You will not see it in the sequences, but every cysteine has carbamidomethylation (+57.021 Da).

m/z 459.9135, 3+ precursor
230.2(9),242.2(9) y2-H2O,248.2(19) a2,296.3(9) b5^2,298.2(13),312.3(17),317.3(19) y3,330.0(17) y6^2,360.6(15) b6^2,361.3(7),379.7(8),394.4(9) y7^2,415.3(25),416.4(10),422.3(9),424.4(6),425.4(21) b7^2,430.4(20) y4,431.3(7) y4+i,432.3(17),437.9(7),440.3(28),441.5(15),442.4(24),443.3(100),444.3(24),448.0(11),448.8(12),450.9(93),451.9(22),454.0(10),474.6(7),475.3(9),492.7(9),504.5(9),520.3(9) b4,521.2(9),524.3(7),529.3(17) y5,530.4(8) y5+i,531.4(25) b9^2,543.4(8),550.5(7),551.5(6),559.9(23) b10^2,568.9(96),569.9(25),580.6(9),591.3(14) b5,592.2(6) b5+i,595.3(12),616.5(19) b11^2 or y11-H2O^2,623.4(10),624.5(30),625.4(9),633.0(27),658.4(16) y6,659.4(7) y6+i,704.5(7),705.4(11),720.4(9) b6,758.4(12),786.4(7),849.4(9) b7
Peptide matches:
1) KFDEAEEVIGIK (0.99)
Modified residues: none
Formula: C62H100N14O21
Theoretical neutral mass: 1376.7187 Da
Precursor mass error: -0.1 ppm
Share of listed intensity explained: 28%
Bonds covered: 7 of 11
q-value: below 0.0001
Protein match: Cell cycle control protein 50A (A0A8W8MX25)
Position in protein: 348-359
Organism: Magallana gigas
Neutral mass: 1376.719 Da
Order taken from the database: K1-E4, I11-K12

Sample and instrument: The sample originates from Magallana gigas. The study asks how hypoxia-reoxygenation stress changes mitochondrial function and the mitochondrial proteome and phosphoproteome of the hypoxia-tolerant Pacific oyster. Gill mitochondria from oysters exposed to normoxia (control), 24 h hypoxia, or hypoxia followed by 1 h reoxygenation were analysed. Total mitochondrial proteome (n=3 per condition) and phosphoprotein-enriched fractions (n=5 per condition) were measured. The proteins had been digested by trypsin. Fragments were measured at unit resolution, so match them within 0.5 m/z.